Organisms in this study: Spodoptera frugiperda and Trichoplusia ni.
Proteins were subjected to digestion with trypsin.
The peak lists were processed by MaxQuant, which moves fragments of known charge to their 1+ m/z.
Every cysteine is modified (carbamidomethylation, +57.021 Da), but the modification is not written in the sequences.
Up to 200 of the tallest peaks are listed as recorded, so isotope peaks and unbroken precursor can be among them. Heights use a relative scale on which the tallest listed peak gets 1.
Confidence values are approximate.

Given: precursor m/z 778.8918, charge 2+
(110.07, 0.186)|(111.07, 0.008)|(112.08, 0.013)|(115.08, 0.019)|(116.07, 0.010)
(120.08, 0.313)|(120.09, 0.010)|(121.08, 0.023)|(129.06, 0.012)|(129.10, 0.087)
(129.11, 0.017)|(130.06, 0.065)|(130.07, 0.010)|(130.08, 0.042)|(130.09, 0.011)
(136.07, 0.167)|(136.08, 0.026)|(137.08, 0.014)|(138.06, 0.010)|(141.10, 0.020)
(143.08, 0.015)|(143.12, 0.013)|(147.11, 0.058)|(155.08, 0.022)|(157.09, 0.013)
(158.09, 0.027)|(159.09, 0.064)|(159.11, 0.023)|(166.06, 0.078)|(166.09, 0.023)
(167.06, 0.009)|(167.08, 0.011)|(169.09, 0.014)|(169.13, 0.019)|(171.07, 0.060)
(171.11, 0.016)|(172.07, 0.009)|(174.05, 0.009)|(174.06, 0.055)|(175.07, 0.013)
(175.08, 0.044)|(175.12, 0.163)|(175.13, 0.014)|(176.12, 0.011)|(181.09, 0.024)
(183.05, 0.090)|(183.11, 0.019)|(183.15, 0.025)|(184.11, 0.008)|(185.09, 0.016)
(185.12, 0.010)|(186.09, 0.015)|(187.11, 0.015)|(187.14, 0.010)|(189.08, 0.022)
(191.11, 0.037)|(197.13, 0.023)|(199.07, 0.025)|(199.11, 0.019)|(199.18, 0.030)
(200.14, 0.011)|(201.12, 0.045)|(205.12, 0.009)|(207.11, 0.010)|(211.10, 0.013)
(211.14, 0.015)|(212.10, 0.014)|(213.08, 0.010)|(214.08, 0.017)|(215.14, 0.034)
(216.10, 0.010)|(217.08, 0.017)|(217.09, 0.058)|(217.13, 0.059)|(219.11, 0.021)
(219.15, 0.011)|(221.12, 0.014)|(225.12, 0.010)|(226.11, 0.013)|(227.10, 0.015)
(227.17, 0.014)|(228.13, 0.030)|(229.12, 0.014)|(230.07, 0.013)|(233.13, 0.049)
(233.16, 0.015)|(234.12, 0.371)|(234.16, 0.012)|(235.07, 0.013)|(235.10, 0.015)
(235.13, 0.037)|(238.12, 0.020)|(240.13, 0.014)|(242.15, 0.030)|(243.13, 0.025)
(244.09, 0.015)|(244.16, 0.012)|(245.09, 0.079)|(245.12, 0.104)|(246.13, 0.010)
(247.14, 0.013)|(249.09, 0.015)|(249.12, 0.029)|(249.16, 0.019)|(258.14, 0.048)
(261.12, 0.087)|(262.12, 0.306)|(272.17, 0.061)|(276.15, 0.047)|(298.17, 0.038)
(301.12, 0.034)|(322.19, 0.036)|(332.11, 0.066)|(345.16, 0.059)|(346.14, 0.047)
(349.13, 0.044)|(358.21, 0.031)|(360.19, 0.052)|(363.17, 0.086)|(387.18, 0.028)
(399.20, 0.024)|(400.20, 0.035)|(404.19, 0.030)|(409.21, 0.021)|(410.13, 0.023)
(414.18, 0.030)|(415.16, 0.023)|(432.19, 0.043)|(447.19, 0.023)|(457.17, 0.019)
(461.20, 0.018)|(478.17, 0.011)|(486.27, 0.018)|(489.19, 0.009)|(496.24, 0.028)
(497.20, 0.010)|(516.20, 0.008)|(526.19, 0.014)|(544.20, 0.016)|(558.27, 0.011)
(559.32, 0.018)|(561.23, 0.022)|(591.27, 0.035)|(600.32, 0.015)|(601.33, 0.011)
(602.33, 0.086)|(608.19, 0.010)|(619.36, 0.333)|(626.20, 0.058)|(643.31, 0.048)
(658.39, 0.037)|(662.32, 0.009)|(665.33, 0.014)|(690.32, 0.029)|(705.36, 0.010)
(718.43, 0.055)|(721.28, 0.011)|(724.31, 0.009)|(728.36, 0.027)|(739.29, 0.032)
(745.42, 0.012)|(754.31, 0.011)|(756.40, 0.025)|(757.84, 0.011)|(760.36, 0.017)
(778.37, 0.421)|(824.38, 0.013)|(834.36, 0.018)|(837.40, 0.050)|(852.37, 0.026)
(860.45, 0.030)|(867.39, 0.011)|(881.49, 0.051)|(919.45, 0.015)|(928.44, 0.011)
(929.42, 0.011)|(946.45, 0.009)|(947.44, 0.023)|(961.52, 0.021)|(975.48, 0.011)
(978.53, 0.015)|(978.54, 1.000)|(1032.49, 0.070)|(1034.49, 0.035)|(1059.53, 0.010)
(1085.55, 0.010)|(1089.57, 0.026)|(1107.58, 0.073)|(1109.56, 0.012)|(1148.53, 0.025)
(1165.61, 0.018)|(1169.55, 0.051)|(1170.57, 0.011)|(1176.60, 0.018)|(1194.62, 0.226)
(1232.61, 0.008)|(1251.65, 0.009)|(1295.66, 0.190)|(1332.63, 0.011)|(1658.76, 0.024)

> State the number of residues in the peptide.
13 residues.

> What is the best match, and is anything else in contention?
NFTSEPYVPTVFR
Est. probability: 99%

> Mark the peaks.
- y1, 175.12
- y2, 322.19
- y5, 619.36
- y6, 718.43
- y7, 881.49
- y8, 978.54
- y9, 1107.58
- y10, 1194.62
- y11, 1295.66
- b2, 262.12
- b3, 363.17
- y5-17, 602.33
- y8-17, 961.52
- y9-18, 1089.57
- y10-18, 1176.60
- b2-17, 245.09
- b3-18, 345.16
- b3-17, 346.14
- b4-18, 432.19
- b5-18, 561.23
- a2, 234.12
- internal-PT-28, 171.11
- internal-SE-18, 199.07
- internal-PT, 199.11
- internal-TV, 201.12
- internal-SE, 217.08
- internal-EP, 227.10
- internal-PY-28, 233.13
- internal-PY, 261.12
- internal-PYV, 360.19
- Imm-F, 120.08
- Imm-Y, 136.07
- Imm-F isotope, 121.08
- Imm-Y isotope, 137.08
- y1 isotope, 176.12

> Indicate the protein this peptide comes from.
Prolyl endopeptidase (LOC118272280, A0A9R0EM49, Spodoptera frugiperda), residues 469 to 481; it is shared, with other genes numbering 1.